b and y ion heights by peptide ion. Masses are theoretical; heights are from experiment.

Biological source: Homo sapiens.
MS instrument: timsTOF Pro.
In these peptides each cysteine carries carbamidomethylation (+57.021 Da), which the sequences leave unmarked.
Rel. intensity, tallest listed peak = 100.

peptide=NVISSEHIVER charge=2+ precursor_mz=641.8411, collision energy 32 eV
956.480;100 y8
403.230;84 y3
1108.563;78 b10
869.448;75 y7
414.235;70 b4
1069.564;62 y9
327.203;53 b3
516.314;49 y4
880.452;45 b8
782.416;41 y6
653.373;22 y5
767.368;11 b7

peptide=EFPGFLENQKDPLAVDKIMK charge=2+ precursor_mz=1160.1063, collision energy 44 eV
519.332;100 y4
1014.602;79 y9
1385.782;65 y12
1129.629;14 y10
1305.611;14 b11

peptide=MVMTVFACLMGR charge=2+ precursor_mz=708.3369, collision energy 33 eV
854.401;100 y7
562.273;87 b5
953.470;69 y8
463.204;63 b4
363.181;59 y3
707.333;59 y6
362.157;57 b3
1053.493;54 b9
1054.517;54 y9
1185.558;52 y10
232.140;51 y2
636.296;51 y5
231.116;43 b2
476.265;39 y4
709.341;37 b6
1184.533;25 b10
780.378;20 b7
940.409;10 b8

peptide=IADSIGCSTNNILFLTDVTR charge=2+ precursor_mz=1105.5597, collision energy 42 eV
704.394;100 y6
591.310;92 y5
500.271;85 b5
375.235;77 y3
1406.764;60 y12
851.462;50 y7
387.187;30 b4
964.546;25 y8
490.262;17 y4
717.324;17 b7
1493.796;15 y13

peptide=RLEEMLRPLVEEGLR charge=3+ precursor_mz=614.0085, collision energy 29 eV
464.755;100 b7²⁺
528.278;87 b4
456.761;80 y8²⁺
683.879;71 b11²⁺
656.874;64 y11²⁺
748.401;60 b12²⁺
776.911;59 b13²⁺
288.203;57 y2
399.235;49 b3
815.462;48 y7
345.224;47 y3
603.310;46 y5
702.378;44 y6
474.267;39 y4
408.235;33 y7²⁺
928.503;33 b7
772.402;31 b6
659.318;25 b5
330.163;19 b5²⁺
912.515;11 y8

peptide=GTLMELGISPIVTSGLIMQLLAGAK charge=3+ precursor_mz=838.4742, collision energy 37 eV
700.435;100 y7
346.208;95 y4
459.293;87 y5
1112.602;57 b11
1211.670;52 b12
645.328;47 b6
1114.665;44 y11
403.201;43 b4
1201.697;39 y12
944.560;32 y9
572.377;28 y6
831.476;13 y8
1302.745;13 y13
815.433;12 b8
1401.813;12 y14

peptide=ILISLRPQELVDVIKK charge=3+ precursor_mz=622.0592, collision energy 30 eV
819.501;100 y14²⁺
762.959;84 y13²⁺
340.259;71 b3
227.175;68 b2
487.360;39 y4
876.043;36 y15²⁺
701.456;36 y6
814.540;33 y7
943.582;26 y8
602.387;24 y5

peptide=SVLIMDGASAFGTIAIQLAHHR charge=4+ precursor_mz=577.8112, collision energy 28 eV
580.338;100 y10²⁺
761.417;53 y6
473.272;42 y8²⁺
633.358;36 y5
874.501;36 y7
608.849;26 y11²⁺

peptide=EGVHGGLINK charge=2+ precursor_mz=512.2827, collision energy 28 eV
601.367;100 y6
738.426;70 y7
650.326;62 b7
763.410;60 b8
423.199;49 b4
480.220;37 b5
537.242;29 b6
261.156;29 y2
877.453;24 b9
374.240;19 y3
544.345;15 y5
837.494;13 y8
487.324;12 y4
894.516;5 y9
187.071;3 b2

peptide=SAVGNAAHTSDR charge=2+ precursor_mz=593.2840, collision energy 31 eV
757.359;100 y7
871.402;86 y8
377.178;78 y3
928.423;78 y9
615.284;77 y5
478.226;72 y4
686.322;60 y6
429.209;55 b5
1027.492;45 y10
809.390;32 b9
708.342;29 b8
571.283;15 b7

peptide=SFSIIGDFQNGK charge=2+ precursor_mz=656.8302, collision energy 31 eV
878.437;100 y8
708.331;81 y6
765.353;76 y7
593.304;75 y5
446.236;70 y4
435.224;66 b4
1078.553;64 y10
322.140;33 b3
1166.548;13 b11